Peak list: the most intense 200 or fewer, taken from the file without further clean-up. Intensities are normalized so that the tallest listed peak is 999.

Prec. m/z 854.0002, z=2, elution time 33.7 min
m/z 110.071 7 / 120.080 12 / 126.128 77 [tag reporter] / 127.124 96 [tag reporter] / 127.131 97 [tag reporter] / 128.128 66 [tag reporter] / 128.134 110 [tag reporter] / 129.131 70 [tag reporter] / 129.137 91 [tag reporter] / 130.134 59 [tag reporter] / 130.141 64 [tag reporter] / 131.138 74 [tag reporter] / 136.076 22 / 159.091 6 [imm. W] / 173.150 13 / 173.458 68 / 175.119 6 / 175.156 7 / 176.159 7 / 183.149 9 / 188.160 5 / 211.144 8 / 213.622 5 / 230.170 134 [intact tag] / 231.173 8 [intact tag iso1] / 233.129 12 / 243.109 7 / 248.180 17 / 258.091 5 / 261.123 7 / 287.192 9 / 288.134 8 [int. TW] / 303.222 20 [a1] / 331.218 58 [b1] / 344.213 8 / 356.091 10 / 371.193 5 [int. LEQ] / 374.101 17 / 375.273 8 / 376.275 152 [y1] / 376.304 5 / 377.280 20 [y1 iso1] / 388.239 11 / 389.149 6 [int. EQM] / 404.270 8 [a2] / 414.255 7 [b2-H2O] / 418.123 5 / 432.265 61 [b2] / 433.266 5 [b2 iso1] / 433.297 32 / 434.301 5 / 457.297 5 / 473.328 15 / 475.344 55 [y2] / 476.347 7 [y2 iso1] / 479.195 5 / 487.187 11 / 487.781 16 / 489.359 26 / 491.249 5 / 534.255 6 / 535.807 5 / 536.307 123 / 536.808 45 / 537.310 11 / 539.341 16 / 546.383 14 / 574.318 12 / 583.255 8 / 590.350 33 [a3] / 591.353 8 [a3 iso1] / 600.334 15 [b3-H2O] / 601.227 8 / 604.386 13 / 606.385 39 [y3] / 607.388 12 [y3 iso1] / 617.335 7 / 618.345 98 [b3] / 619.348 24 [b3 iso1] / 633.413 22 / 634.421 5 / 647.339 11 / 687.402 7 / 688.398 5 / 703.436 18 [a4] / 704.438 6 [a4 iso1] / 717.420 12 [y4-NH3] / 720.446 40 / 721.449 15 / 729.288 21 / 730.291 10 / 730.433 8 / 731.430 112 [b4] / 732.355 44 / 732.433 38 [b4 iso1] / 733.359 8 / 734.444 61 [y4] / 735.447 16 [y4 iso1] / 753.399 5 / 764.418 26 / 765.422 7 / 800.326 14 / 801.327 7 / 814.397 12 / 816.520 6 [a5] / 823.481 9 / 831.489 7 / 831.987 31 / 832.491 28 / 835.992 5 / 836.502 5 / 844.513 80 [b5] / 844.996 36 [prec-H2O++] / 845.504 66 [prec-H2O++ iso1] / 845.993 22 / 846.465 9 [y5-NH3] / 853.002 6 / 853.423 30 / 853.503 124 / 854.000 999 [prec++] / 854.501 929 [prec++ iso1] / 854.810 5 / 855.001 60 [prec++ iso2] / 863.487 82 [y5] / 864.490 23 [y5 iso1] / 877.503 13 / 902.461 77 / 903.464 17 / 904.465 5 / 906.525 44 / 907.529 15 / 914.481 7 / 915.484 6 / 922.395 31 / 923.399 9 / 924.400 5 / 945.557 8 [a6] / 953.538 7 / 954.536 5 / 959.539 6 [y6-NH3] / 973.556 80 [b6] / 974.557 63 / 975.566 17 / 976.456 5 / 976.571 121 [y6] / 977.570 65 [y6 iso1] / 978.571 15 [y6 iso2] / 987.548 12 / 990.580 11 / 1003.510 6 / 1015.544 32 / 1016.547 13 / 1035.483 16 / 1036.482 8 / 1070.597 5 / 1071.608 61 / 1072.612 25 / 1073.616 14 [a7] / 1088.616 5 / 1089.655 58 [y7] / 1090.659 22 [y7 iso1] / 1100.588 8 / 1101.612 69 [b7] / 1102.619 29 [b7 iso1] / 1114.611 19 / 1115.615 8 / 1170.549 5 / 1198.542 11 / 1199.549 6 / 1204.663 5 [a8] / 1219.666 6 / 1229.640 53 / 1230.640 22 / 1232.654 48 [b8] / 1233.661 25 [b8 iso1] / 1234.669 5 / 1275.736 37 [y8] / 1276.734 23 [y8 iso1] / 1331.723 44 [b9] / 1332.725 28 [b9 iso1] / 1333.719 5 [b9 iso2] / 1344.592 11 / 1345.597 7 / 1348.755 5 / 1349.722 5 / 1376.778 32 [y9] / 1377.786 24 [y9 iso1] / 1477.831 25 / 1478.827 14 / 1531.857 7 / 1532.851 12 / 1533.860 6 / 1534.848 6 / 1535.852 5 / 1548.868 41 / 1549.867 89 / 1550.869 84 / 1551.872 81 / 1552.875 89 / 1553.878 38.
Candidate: [TMT6plex]-TTWILEQMVK[TMT6plex], confident, 99%
Chemical formula: C73[13C]8H133N15[15N]2O20S | Bond coverage: 9 of 9 | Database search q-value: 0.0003 | From protein: Dynein axonemal heavy chain 10 (DNAH10, Q8IVF4) | Organism: Homo sapiens | Residues whose order the peaks leave open: none
Likely interfering peptide: [TMT6plex]-NLC[Carbamidomethyl]DLGIVDPYPPLC[Carbamidomethyl]DIK[TMT6plex]/3 at m/z 854.12, with b2 (457.297) | y2 (489.359) | y3 (604.386) | b4 (732.355) | y4 (764.418) | y5 (877.503) | b6 (902.461) | y6 (974.557) | b7 (1015.544) | y7 (1071.608) | b8 (1114.611) | b9 (1229.640) | y8 (1234.669)

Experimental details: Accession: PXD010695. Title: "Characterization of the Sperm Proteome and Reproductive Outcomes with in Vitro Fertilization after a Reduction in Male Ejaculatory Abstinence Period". The sample was obtained from Homo sapiens. Conditions of this sample: material: sperm from semen; clinical group: normal. The digesting enzyme was trypsin. Which instrument and fragmentation? Orbitrap Fusion and HCD.